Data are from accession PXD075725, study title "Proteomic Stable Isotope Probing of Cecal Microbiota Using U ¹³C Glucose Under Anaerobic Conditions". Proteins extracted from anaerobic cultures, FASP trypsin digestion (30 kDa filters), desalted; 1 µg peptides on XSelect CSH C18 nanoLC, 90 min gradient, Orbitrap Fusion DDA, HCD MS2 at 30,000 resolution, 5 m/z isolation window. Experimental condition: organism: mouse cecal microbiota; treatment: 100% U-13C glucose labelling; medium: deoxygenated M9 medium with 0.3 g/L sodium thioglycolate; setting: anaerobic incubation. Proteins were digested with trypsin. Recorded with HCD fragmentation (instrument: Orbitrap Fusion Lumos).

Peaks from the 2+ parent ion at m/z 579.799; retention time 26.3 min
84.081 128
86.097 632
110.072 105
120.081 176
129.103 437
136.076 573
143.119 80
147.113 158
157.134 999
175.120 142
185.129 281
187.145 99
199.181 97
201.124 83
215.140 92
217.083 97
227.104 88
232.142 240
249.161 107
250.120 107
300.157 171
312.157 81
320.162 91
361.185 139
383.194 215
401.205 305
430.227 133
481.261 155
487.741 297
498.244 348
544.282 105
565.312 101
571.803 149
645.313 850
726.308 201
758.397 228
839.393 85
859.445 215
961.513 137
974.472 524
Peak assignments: y1 +R = 175.12, y2 +G = 232.14, y3 +E = 361.19, y4 +H = 498.24, y5 +F = 645.31, y6 +I = 758.40, y7 +T = 859.45, y7(2+) = 430.23, y8 +D = 974.47, y8(2+) = 487.74, y9(2+) +I = 544.28, b2 +AI = 185.13, b3 +D = 300.16, b4 +T = 401.21, b4-H2O = 383.19, a2 = 157.13, int TI-CO = 187.15, int TI = 215.14, int DT = 217.08, imm(L/I) = 86.10, imm(H) = 110.07, imm(F) = 120.08
Suggested sequence: AIDTIFHEGR [0.99]
Modified residues: none
Molecular formula: C51H79N15O16
Theoretical neutral mass: 1157.5829 Da
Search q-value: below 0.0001
Residues the ladder does not order: none